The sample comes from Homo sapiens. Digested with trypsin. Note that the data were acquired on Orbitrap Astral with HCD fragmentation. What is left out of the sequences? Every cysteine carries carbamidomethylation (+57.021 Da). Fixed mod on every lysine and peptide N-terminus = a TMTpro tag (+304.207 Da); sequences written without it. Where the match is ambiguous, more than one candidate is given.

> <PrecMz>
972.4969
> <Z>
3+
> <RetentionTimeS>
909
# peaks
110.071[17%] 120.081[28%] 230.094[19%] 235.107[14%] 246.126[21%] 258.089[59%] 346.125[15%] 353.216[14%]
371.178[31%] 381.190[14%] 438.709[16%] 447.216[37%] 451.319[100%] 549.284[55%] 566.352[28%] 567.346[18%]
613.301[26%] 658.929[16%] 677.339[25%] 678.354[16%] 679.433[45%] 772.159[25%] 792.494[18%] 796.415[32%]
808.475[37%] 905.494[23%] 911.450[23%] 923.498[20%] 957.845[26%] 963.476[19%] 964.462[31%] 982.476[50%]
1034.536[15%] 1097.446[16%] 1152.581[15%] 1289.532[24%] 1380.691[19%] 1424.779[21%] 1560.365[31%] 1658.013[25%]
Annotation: imm. F at 120.08; PC-CO internal at 230.09; FS internal at 235.11; PC internal at 258.09; y1 at 451.32; b2 at 549.28; y2 at 566.35; PCLLE internal at 613.30; b3 at 677.34; y3 at 679.43; y4 at 808.48; y5-H2O at 905.49; b5 at 911.45; y5 at 923.50; b6-H2O at 964.46; b6 at 982.48; y6-H2O at 1034.54; b8 at 1152.58; b10 at 1380.69
Possible identities:
- EDQFSALGLDPCLLEDELDK: 99%
Modified residues: only the fixed ones | Calculated monoisotopic mass: 2914.4767 Da | Matched intensity: 58% | Backbone bonds with an ion: 11 of 19 | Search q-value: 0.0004 | Source protein: Sodium-dependent neutral amino acid transporter SLC6A17 (SLC6A17, Q9H1V8) | Species: Homo sapiens | Measured neutral mass: 2914.469 Da | Order not fixed by the main ion series: E1-D2, F4-S5, L7-G8, L9-D10, P11-E15